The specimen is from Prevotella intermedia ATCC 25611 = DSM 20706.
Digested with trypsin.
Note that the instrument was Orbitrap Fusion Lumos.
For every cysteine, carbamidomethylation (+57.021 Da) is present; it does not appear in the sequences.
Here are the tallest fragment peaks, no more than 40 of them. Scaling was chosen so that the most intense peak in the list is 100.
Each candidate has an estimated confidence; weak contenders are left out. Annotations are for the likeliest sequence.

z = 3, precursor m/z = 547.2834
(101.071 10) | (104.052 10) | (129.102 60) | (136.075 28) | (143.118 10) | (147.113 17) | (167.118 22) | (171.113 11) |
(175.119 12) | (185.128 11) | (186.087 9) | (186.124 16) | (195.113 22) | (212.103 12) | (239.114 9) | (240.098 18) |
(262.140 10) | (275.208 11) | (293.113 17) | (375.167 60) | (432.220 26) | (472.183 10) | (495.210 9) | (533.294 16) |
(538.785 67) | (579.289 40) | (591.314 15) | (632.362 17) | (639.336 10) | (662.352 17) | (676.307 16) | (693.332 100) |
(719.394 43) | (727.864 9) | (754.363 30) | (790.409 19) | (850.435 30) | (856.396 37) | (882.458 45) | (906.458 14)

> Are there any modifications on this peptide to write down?
Negative.

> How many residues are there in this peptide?
It has 14 residues.

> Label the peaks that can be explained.
147.113 [y1 +K], 275.208 [y2 +K], 533.294 [y4 +EE], 632.362 [y5 +V], 719.394 [y6 +S], 850.435 [y7 +M], 727.864 [y12++], 186.124 [b2 +GK], 591.314 [b5 +YEL], 662.352 [b6 +A], 790.409 [b7 +Q], 129.102 [y1-H2O], 101.071 [Imm-Q], 104.052 [Imm-M], 136.075 [Imm-Y]

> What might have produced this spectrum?
GKYELAQMSVEEKK [99%]

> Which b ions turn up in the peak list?
b2, b5, b6 and b7.

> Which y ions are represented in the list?
y1, y2, y4, y5, y6, y7 and y12.

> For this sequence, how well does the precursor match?
The mass error is -0.2 ppm, as the calculated m/z is 547.2835.

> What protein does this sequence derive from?
Outer membrane protein assembly factor BamD (CLI71_02585, A0A2A6EIH7), residues 222 to 235 (not unique: other genes encoding it, 8).